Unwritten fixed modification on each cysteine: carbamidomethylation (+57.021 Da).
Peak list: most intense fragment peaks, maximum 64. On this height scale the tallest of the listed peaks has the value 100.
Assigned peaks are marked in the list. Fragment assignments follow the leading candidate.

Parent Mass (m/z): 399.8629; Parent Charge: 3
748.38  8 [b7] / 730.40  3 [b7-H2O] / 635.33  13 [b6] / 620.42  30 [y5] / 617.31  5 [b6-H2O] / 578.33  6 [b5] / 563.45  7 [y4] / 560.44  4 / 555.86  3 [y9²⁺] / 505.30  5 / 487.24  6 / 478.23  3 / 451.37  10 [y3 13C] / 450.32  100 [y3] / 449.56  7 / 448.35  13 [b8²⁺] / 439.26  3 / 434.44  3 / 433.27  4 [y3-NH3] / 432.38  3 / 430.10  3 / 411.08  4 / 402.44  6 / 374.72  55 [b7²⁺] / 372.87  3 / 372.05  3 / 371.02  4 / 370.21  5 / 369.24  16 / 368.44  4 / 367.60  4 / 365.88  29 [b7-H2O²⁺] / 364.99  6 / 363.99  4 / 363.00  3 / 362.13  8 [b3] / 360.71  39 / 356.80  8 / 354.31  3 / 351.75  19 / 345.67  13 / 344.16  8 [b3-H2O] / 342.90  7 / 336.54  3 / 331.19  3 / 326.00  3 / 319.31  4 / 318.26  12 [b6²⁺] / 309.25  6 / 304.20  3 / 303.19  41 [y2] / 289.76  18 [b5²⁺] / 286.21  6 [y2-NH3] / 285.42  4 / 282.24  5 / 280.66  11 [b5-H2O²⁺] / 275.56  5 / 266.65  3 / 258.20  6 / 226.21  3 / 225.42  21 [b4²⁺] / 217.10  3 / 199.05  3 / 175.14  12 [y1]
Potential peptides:
1. SHHSEGLFQR (99%)
Mods: none
Formula: C51H76N18O16
Calculated monoisotopic mass: 1196.5687 Da
Bonds covered: 8 of 9

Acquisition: The study covers Mus musculus and Rattus norvegicus. Conditions of this sample: material: brain membrane fraction; treatment: affinity purification with anti-NLGN3; method: Orbitrap Elite, CID top10. Protein cleavage by trypsin. Method used for fragmentation: CID. Fragment m/z values are accurate only to about 0.5.